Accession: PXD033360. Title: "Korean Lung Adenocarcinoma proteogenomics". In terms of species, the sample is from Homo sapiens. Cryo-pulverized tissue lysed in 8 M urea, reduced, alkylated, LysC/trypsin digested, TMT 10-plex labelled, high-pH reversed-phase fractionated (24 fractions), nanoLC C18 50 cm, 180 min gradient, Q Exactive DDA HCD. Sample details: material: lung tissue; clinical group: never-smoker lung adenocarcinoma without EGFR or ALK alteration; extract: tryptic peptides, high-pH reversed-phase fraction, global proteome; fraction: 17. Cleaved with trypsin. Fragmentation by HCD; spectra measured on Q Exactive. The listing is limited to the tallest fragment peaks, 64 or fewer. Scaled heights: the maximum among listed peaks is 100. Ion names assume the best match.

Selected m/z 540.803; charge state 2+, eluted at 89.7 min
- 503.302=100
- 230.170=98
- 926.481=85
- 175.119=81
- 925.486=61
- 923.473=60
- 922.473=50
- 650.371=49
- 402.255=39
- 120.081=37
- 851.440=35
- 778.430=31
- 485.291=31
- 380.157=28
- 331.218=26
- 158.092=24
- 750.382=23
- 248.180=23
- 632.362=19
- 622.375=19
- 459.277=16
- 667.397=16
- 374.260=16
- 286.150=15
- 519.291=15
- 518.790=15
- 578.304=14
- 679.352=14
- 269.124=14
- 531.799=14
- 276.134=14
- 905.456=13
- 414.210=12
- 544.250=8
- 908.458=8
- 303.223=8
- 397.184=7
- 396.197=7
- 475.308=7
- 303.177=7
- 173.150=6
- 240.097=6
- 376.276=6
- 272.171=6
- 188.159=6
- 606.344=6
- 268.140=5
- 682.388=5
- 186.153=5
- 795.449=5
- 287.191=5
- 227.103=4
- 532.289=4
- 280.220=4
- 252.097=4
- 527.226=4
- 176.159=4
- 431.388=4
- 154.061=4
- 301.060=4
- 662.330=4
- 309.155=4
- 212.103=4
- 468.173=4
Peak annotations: 175.12 (y1), 303.18 (y2), 578.30 (y4), 679.35 (y5), 331.22 (b1), 402.26 (b2), 503.30 (b3), 650.37 (b4), 778.43 (b5), 158.09 (y1-NH3), 286.15 (y2-NH3), 414.21 (y3-NH3), 662.33 (y5-NH3), 485.29 (b3-H2O), 632.36 (b4-H2O), 303.22 (a1), 374.26 (a2), 475.31 (a3), 622.38 (a4), 531.80 (parent-H2O^2), 532.29 (parent-NH3^2), 276.13 (FQ internal), 120.08 (F immonium), 230.17 (tag ion)
Leading candidate: (tmt)-TATFQQR - 0.99
Modified residues: a TMT 6/10/11-plex tag on the N-terminus
Elemental formula: C44[13C]4H78N13[15N]O14
Calculated mass: 1079.5926 Da
Intensity explained: 54%
Bond coverage: 6 of 6
From protein: Polymerase delta-interacting protein 3 (POLDIP3, Q9BY77)
Position in protein: 47-53
Organism: Homo sapiens